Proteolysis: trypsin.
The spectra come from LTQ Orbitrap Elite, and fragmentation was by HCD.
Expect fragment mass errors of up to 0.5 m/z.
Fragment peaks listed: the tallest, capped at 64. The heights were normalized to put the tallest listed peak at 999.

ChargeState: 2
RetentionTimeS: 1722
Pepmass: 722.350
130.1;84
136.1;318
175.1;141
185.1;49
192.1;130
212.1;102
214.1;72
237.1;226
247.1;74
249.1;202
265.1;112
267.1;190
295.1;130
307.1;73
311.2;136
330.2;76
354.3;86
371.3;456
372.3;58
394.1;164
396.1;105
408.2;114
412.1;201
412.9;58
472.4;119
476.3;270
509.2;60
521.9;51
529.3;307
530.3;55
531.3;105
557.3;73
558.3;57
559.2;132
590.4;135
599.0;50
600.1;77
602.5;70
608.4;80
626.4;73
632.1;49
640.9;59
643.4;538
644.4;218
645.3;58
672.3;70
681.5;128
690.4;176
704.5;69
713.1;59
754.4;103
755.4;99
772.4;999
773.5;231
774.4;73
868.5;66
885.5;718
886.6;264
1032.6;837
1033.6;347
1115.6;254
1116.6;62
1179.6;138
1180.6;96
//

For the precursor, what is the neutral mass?
1442.685 Da, where the mass equals 2 times (m/z − 1.00728).

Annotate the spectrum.
  175.1 y1
  237.1 a2
  247.1 b2-H2O
  265.1 b2
  354.3 y3-NH3
  371.3 y3
  372.3 y3 isotope
  394.1 b3-H2O
  412.1 b3
  412.9 b3 isotope
  472.4 y4
  529.3 y5
  530.3 y5 isotope
  531.3 a4
  559.2 b4
  590.4 y10(2+)
  626.4 y6-NH3
  640.9 y11(2+)
  643.4 y6
  644.4 y6 isotope
  672.3 b5
  754.4 y7-H2O
  772.4 y7
  773.5 y7 isotope
  868.5 y8-NH3
  885.5 y8
  886.6 y8 isotope
  1032.6 y9
  1033.6 y9 isotope
  1179.6 y10
  1180.6 y10 isotope

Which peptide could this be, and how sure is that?
YTM(ox)FLENGTPVR
How sure: very strong, 99%

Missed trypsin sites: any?
No missed cleavages.

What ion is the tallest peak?
Identity of m/z 772.4: y7 - the last 7 residues (ENGTPVR), charge 1+.

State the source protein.
LysM domain-containing protein (Ccel_1507, B8I233, Ruminiclostridium cellulolyticum), residues 113 to 124.

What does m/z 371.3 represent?
The peak at m/z 371.3 is assigned to y3, which represents the last 3 residues (PVR), charge 1+.